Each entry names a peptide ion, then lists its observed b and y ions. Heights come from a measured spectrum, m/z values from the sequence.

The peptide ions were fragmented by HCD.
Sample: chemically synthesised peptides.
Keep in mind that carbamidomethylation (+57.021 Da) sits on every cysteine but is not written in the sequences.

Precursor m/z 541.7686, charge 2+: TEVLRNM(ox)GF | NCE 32
166.086	0.140 <y1>
223.108	0.100 <y2>
231.098	1.000 <b2>
330.166	0.140 <b3>
370.143	0.020 <y3>
426.723	0.060 <y7++>
459.229	0.020 <b8++>
484.186	0.040 <y4>
599.351	0.070 <b5>
640.287	0.230 <y5>
713.394	0.060 <b6>
753.371	0.580 <y6>
852.440	0.940 <y7>
860.429	0.080 <b7>
917.451	0.090 <b8>
981.482	0.100 <y8>

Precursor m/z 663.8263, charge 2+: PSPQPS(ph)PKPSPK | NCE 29
185.092	0.100 <b2>
244.166	0.060 <y2>
410.203	0.190 <b4>
428.250	0.170 <y4>
459.228	0.070 <y8++>
571.784	1.000 <y10++>
653.398	0.120 <y6>
899.402	0.090 <b8>
917.449	0.430 <y8>
1142.561	0.120 <y10>
1229.593	0.040 <y11>

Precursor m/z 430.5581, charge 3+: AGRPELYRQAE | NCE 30
129.066	0.060 <b2>
148.060	0.390 <y1>
219.098	0.090 <y2>
256.135	0.130 <b5++>
285.167	0.240 <b3>
312.677	0.040 <b6++>
382.220	0.040 <b4>
472.259	0.570 <b8++>
503.257	0.440 <y4>
511.262	1.000 <b5>
536.288	0.880 <b9++>
571.807	0.500 <b10++>
581.304	0.080 <y9++>
609.815	0.790 <y10++>
624.346	0.310 <b6>
666.321	0.660 <y5>
779.405	0.110 <y6>
787.410	0.050 <b7>
1005.500	0.040 <y8>

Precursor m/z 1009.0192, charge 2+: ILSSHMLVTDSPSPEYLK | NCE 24
260.197	0.167 <y2>
538.298	0.167 <b5>
649.356	0.500 <y5>
669.339	0.667 <b6>
782.423	0.667 <b7>
833.440	0.333 <y7>
852.419	0.167 <y15++>
881.491	0.833 <b8>
895.935	0.500 <y16++>
920.472	0.667 <y8>
952.477	0.167 <y17++>
982.539	0.167 <b9>
1035.499	0.500 <y9>
1097.566	0.500 <b10>
1136.547	1.000 <y10>
1184.598	0.333 <b11>
1235.615	0.667 <y11>
1348.699	0.667 <y12>
1479.740	0.500 <y13>

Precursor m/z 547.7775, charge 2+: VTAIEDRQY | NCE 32
182.081	0.060 <y1>
201.123	0.230 <b2>
272.160	0.040 <b3>
310.140	0.010 <y2>
385.245	0.010 <b4>
412.201	0.030 <y6++>
466.241	0.160 <y3>
581.268	0.310 <y4>
710.310	0.770 <y5>
785.415	0.020 <b7>
823.394	0.500 <y6>
894.432	1.000 <y7>
913.474	0.010 <b8>
995.479	0.330 <y8>

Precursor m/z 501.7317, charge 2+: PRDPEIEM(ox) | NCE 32
166.053	1.000 <y1>
254.161	0.100 <b2>
295.096	0.130 <y2>
298.145	0.060 <b5++>
354.687	0.040 <b6++>
369.188	0.220 <b3>
408.180	0.020 <y3>
419.209	0.020 <b7++>
466.241	0.030 <b4>
595.283	0.950 <b5>
708.367	0.530 <b6>
837.410	0.640 <b7>